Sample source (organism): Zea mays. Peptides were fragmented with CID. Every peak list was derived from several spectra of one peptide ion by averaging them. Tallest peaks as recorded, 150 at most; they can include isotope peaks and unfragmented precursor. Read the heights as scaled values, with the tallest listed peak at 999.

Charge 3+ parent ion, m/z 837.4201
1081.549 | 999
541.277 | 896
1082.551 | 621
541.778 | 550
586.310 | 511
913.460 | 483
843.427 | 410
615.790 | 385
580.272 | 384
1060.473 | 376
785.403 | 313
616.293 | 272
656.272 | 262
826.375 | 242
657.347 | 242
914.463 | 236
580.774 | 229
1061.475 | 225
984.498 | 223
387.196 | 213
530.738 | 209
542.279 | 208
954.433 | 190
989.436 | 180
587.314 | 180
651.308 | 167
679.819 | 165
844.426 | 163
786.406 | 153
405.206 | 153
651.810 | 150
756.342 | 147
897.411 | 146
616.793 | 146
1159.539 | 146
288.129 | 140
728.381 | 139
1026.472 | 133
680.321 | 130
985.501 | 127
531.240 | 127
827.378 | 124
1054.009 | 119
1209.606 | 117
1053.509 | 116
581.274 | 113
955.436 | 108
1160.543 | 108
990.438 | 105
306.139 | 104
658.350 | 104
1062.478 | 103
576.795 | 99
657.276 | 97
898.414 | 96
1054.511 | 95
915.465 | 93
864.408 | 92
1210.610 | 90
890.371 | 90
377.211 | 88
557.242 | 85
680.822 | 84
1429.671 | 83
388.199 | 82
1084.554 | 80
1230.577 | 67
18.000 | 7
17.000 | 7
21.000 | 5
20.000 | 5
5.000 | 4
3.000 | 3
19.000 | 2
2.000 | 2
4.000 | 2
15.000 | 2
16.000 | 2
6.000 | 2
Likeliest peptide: FASVPC(+57.02)GGGGVAVAAGAPAAGGAAPAAEAK - 99%
PTMs: carbamidomethylation on C6
Molecular formula: C108H172N32O35S
Matched intensity: 64%
Cleavages seen: 16 of 29
Residues whose order the peaks leave open: F1-S3, P5-G10, A20-G21, P25-K30
Fragment ions:
- 586.310: y6
- 657.347: y7
- 728.381: y8
- 785.403: y9
- 913.460: y11
- 984.498: y12
- 1081.549: y13
- 541.277: y13++
- 576.795: y14++
- 1209.606: y15
- 1053.509: y26++
- 306.139: b3
- 405.206: b4
- 890.371: b10
- 989.436: b11
- 1060.473: b12
- 1159.539: b13
- 1230.577: b14
- 1429.671: b17
- 288.129: b3-H2O
- 387.196: b4-H2O
- 377.211: a4
- 388.199: b4-H2O isotope
- 541.778: y13++ isotope
- 542.279: y13++ 2nd isotope
- 587.314: y6 isotope
- 658.350: y7 isotope
- 786.406: y9 isotope
- 914.463: y11 isotope
- 915.465: y11 2nd isotope
- 985.501: y12 isotope
- 990.438: b11 isotope
- 1054.009: y26++ isotope
- 1054.511: y26++ 2nd isotope
- 1061.475: b12 isotope
- 1062.478: b12 2nd isotope
- 1082.551: y13 isotope
- 1160.543: b13 isotope
- 1210.610: y15 isotope